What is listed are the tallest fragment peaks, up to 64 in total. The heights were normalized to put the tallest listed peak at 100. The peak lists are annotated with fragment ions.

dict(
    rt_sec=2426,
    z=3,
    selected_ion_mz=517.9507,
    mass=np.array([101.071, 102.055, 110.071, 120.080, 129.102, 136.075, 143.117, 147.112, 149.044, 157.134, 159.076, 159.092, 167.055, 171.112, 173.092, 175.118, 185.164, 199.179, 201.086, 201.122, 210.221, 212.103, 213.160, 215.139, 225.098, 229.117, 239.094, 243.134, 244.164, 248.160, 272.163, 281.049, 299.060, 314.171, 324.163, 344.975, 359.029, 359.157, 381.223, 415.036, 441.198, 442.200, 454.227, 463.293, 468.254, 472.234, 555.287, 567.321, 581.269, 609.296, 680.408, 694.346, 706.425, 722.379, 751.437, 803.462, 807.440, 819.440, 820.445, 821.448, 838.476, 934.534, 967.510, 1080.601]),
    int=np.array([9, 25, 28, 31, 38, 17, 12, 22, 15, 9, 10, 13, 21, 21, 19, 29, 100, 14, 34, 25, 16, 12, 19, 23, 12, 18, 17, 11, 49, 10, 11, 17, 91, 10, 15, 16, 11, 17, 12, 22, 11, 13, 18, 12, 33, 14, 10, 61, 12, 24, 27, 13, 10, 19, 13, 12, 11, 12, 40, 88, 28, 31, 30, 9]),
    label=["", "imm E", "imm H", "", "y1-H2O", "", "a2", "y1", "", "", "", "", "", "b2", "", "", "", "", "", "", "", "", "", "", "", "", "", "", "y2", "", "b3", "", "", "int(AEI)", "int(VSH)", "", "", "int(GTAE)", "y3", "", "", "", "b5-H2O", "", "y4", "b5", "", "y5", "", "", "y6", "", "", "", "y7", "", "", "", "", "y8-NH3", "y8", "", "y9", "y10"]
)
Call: LGTAEIESALVSHPK
Conf.: high
Runners-up: none found
Mods: none; Formula: C68H114N18O23; Monoisotopic mass: 1550.8304 Da; Bond coverage: 12 of 14; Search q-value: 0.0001; Neutral mass: 1550.830 Da; Stretches of unproven order: L1-G2, A4-E5

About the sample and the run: Proteins were subjected to digestion with trypsin. Acquisition was done on Q Exactive HF.